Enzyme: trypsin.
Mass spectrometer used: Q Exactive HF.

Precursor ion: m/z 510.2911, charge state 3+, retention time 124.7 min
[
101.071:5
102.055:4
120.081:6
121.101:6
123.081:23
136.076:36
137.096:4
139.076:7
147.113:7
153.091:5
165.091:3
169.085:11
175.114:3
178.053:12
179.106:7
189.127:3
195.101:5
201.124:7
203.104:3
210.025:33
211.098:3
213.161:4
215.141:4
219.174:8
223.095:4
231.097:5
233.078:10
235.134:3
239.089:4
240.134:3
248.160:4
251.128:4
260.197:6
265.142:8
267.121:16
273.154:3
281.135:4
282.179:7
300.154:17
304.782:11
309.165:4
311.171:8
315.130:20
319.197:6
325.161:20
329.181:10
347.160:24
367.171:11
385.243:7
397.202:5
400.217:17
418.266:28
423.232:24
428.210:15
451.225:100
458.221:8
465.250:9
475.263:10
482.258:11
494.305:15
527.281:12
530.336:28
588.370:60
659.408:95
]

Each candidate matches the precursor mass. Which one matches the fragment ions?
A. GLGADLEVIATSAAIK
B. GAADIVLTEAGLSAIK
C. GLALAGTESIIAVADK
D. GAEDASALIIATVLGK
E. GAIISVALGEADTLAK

GAADIVLTEAGLSAIK, candidate B.

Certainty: near certain, 99%
Peak labels: 101.071 is a2, 102.055 is imm E, 147.113 is y1, 201.124 is y4-NH3++, 260.197 is y2, 300.154 is internal ADI, 315.130 is b4, 329.181 is internal AGLS, 385.243 is internal LSAI, 400.217 is a5, 418.266 is y4, 428.210 is b5, 527.281 is b6, 588.370 is y6, 659.408 is y7